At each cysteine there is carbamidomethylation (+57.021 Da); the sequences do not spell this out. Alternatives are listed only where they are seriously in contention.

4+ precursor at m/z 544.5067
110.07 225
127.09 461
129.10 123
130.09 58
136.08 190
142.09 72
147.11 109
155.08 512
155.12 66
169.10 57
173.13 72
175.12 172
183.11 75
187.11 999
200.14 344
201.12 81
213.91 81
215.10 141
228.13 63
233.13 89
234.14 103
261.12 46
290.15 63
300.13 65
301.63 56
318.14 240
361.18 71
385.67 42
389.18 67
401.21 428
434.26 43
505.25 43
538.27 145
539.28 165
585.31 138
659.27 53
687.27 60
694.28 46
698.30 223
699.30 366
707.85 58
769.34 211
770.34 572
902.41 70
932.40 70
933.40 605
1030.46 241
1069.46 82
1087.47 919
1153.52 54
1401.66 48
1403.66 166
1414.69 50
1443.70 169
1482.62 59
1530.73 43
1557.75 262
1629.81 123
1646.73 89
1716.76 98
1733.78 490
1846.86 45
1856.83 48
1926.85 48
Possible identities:
  DVNLSNEHLNHSDEHSLSK	99%
Calculated monoisotopic mass: 2173.9988 Da
Intensity explained: 25%
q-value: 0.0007
Peak identities:
110.07 225 imm H
127.09 461 ?
129.10 123 y1-18
130.09 58 y1-17
136.08 190 ?
142.09 72 ?
147.11 109 y1
155.08 512 ?
155.12 66 ?
169.10 57 ?
173.13 72 ?
175.12 172 ?
183.11 75 ?
187.11 999 a2
200.14 344 ?
201.12 81 ?
213.91 81 ?
215.10 141 b2
228.13 63 ?
233.13 89 ?
234.14 103 y2
261.12 46 ?
290.15 63 ?
300.13 65 ?
301.63 56 ?
318.14 240 ?
361.18 71 ?
385.67 42 ?
389.18 67 ?
401.21 428 ?
434.26 43 y4
505.25 43 ?
538.27 145 ?
539.28 165 ?
585.31 138 ?
659.27 53 ?
687.27 60 ?
694.28 46 ?
698.30 223 ?
699.30 366 ?
707.85 58 ?
769.34 211 ?
770.34 572 ?
902.41 70 y8
932.40 70 ?
933.40 605 ?
1030.46 241 ?
1069.46 82 ?
1087.47 919 ?
1153.52 54 y10
1401.66 48 ?
1403.66 166 y12
1414.69 50 ?
1443.70 169 ?
1482.62 59 ?
1530.73 43 ?
1557.75 262 ?
1629.81 123 ?
1646.73 89 y14
1716.76 98 y15-17
1733.78 490 y15
1846.86 45 y16
1856.83 48 ?
1926.85 48 ?

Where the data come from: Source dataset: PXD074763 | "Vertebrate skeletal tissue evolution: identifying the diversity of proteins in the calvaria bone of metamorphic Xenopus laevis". Sample: Xenopus laevis. Experimental condition: material: calvaria bone (frontoparietal); time: stage NF60 (metamorphic tadpole). Digest: trypsin. Mass spectrometer used: Q Exactive HF-X. The peak lists were processed by MaxQuant, which moves fragments of known charge to their 1+ m/z.